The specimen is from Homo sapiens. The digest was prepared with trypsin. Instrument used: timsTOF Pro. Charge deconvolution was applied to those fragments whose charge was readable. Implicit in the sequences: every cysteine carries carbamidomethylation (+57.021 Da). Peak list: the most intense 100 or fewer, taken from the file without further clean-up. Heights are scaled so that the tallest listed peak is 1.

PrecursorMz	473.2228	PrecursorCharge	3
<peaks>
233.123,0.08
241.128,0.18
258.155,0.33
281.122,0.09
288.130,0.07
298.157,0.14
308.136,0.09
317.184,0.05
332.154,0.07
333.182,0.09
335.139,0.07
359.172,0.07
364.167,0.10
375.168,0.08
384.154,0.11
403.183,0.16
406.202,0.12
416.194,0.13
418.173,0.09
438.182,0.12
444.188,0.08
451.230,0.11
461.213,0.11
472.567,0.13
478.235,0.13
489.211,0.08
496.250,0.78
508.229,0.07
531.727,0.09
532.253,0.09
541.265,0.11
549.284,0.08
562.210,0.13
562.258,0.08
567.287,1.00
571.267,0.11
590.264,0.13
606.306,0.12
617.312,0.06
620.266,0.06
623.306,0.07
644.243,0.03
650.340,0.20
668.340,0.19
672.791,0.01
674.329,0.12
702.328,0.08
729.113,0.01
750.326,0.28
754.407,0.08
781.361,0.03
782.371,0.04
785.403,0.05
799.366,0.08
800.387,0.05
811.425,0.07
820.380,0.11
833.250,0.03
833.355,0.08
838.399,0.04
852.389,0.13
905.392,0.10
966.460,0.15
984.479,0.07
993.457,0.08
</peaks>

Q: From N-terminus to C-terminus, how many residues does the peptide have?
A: Length: 13 residues.

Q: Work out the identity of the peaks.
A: y5 at 567.287 | y4 at 496.250 | y2-H2O at 258.155 | b7 at 750.326 | y6 at 668.340 | y9-H2O at 966.460 | y4-H2O at 478.235 | b4-H2O at 416.194 | b9-NH3 at 905.392 | int QGMT at 418.173 | y3 at 333.182 | y5-H2O at 549.284 | b8-H2O at 833.355 | y7 at 799.366 | b5 at 562.258 | b3-H2O at 288.130 | y8-H2O at 838.399 | y7-H2O at 781.361

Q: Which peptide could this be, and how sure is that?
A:
* FASQQGMTAYGTR [very high]

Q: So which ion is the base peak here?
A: The signal at m/z 567.287 is annotated y5: the last 5 residues (AYGTR), charge 1+.

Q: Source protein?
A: Calponin-1 (CNN1, P51911), residues 173 to 185.

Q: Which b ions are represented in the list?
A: b5 and b7.

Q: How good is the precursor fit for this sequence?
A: Error +0.7 ppm vs. calculated m/z 473.2225.